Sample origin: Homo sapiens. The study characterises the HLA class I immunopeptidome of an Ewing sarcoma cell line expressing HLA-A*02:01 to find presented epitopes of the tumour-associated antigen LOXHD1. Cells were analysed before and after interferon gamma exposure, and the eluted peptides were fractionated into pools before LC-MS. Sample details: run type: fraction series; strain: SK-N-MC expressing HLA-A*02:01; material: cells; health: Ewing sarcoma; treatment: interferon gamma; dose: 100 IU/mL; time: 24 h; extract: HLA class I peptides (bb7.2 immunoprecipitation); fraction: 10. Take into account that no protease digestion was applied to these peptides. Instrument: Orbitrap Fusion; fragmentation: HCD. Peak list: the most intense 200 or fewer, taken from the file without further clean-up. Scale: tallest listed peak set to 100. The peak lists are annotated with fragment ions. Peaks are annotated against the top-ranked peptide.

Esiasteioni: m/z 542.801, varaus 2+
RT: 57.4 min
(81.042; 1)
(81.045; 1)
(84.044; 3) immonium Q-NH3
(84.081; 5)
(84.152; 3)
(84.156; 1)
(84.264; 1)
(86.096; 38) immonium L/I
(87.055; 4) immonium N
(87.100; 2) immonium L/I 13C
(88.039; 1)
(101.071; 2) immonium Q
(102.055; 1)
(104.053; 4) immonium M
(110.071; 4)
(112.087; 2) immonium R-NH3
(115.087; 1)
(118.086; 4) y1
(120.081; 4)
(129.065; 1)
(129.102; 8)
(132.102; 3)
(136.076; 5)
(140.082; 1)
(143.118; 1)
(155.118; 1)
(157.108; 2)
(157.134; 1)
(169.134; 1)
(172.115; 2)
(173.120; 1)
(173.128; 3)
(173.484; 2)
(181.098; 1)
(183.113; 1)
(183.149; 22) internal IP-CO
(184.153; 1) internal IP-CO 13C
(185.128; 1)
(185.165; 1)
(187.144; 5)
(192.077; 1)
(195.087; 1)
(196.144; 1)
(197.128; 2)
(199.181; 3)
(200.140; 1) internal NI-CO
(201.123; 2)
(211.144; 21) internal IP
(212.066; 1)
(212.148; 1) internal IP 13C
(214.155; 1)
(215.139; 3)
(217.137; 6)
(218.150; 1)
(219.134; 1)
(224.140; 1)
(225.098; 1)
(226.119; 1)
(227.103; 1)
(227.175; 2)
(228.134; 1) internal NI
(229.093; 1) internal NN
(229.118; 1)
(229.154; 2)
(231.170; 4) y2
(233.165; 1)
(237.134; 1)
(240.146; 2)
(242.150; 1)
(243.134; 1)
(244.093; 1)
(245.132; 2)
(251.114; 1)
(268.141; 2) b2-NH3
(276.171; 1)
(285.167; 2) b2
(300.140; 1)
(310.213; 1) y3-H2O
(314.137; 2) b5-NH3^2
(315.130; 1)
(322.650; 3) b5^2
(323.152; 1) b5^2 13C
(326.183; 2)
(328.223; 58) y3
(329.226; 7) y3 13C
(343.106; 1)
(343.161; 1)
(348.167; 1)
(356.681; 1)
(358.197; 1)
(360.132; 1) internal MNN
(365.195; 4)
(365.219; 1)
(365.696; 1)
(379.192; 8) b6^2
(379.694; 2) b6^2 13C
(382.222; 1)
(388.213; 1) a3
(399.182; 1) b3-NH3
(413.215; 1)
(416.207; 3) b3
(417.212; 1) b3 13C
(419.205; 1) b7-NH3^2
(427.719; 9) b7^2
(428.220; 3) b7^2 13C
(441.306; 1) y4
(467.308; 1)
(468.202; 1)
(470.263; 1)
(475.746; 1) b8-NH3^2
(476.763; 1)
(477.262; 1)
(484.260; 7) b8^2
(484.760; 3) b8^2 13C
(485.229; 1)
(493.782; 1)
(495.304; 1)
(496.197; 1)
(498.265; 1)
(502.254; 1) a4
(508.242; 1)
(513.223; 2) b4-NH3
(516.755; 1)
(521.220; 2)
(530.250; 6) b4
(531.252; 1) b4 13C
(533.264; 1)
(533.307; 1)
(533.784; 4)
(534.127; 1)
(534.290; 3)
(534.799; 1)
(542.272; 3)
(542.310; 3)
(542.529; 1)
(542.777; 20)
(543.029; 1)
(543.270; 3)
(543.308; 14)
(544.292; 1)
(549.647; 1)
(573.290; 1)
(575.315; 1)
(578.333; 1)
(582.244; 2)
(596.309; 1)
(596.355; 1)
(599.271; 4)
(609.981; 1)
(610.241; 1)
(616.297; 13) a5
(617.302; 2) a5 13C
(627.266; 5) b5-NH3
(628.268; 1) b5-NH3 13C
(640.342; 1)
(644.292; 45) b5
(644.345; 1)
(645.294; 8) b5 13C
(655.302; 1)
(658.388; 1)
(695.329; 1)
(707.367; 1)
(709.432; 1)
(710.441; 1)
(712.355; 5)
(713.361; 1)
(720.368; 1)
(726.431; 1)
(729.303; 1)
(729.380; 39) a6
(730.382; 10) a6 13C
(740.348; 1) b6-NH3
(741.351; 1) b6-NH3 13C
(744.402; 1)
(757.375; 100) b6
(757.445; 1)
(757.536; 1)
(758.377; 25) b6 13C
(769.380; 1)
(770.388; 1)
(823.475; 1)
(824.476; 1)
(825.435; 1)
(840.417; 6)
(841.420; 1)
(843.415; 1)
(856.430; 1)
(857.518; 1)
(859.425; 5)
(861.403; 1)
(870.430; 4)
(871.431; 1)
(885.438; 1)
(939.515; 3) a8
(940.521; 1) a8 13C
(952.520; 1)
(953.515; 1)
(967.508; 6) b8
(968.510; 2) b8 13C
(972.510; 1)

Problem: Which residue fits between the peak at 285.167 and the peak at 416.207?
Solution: The residue matching the gap of 131.040 is methionine (M), residue mass 131.040.

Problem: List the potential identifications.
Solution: RQMNNIPLV, 0.99
Probable second peptide in the scan: MLAENISHGL [z=2] - y1 132.102, b2 245.132, y3 326.183, y4 413.215, y6 640.342, y7 769.380, y8 840.417